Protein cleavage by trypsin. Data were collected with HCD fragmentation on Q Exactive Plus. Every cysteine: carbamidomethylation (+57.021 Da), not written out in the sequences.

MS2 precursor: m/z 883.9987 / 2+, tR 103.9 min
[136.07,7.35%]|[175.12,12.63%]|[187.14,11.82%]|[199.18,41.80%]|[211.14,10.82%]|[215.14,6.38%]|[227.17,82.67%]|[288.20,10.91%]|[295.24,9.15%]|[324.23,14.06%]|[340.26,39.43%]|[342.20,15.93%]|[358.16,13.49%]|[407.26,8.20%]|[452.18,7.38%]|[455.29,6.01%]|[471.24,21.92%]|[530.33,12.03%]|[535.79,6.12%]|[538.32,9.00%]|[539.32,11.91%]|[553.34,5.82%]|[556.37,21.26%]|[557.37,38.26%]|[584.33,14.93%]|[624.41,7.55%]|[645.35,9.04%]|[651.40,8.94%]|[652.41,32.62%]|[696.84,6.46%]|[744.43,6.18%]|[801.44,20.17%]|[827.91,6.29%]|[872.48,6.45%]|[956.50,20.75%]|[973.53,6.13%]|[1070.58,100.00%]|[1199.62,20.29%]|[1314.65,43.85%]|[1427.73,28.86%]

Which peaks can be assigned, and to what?
* 175.12 = y_1 +R
* 288.20 = y_2 +L
* 530.33 = y_4 +IE
* 645.35 = y_5 +D
* 744.43 = y_6 +V
* 801.44 = y_7 +G
* 872.48 = y_8 +A
* 973.53 = y_9 +T
* 1070.58 = y_10 +P
* 535.79 = y_10++
* 1199.62 = y_11 +E
* 1314.65 = y_12 +D
* 1427.73 = y_13 +L
* 227.17 = b_2 +LL
* 340.26 = b_3 +I
* 956.50 = y_9-NH3
* 199.18 = a_2
* 342.20 = internal-ILD
* 358.16 = internal-LDE
* 455.29 = internal-LILD
* 471.24 = internal-ILDE

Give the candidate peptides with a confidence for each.
LLILDEPTAGVDIELR
How sure: 99%
Next best: none in contention

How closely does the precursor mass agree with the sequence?
Theoretical m/z = 883.9986, thus error = +0.2 ppm.

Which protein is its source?
Uncharacterized ABC transporter ATP-binding protein YadG (yadG, P36879), residues 157 to 172.